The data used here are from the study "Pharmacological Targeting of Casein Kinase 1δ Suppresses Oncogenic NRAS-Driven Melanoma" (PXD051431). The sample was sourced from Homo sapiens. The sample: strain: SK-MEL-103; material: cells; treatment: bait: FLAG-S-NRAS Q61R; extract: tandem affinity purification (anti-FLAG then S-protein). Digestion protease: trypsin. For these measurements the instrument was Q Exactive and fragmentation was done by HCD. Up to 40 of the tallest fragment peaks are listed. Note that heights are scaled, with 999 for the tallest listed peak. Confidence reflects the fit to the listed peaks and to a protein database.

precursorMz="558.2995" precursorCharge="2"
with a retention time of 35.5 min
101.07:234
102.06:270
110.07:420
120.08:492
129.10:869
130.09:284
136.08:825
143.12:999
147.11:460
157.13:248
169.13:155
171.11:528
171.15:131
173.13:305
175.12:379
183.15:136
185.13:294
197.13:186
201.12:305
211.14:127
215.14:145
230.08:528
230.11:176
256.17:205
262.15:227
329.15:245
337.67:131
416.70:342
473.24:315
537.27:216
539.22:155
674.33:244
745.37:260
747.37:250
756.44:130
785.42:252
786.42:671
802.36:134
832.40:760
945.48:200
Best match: GLISAHDQFK, 99%
PTMs: none | Elemental formula: C50H78N14O15 | Calculated mass: 1114.5771 Da | Matched intensity: 56% | Cleavages seen: 6 of 9 | Species: Homo sapiens | Peptide ends: one end was not made by the enzyme | Order not shown by the fragments: G1-L2, D7-F9
What each peak is: 147.11 y1 | 537.27 y4 | 674.33 y5 | 337.67 y5++ | 745.37 y6 | 832.40 y7 | 416.70 y7++ | 945.48 y8 | 473.24 y8++ | 171.11 b2 | 129.10 y1-H2O | 130.09 y1-NH3 | 143.12 a2 | 173.13 internal IS-CO | 201.12 internal IS | 101.07 immonium Q | 110.07 immonium H | 120.08 immonium F